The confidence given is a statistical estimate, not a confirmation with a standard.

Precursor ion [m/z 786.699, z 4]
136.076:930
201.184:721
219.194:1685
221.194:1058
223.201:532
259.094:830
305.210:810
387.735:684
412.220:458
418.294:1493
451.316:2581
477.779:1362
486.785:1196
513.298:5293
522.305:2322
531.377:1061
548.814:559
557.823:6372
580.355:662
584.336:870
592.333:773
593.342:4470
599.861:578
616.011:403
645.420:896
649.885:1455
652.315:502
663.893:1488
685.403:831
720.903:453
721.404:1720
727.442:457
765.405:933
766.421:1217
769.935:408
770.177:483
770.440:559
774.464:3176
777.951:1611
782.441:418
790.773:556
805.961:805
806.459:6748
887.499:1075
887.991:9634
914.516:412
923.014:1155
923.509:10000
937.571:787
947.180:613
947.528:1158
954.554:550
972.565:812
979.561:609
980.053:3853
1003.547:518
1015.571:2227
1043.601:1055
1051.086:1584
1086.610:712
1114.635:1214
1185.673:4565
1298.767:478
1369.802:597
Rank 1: (itraq8)-IINEPTAAAIAYGLDQK(itraq8)GEEK(itraq8)
Confidence in the match: 0.99
Formula: C119[13C]21H231N34[15N]3O43 | Bonds covered: 18 of 20 | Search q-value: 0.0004 | Taxon: Phaeodactylum tricornutum | Order not fixed by the main ion series: P5-T6, G18-E19
Fragment ions:
451.316 → y1
580.355 → y2
766.421 → y4
599.861 → y5^2
663.893 → y6^2
721.404 → y7^2
777.951 → y8^2
806.459 → y9^2
887.991 → y10^2
592.333 → y10^3
923.509 → y11^2
616.011 → y11^3
980.053 → y12^2
1015.571 → y13^2
1051.086 → y14^2
1086.610 → y15^2
790.773 → y17^3
418.294 → b1
531.377 → b2
645.420 → b3
774.464 → b4
972.565 → b6
1043.601 → b7
1114.635 → b8
1185.673 → b9
1298.767 → b10
1369.802 → b11
954.554 → b6-H2O
782.441 → p-NH3^4
259.094 → internal EE
412.220 → internal PTAAA
136.076 → immonium Y
305.210 → cleaved tag

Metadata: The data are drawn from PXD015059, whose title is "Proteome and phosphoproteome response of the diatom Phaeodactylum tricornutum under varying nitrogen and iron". The biological material was derived from Phaeodactylum tricornutum. Recorded for this sample: material: cells. Digestion was done with trypsin. Source instrument: LTQ Orbitrap Velos.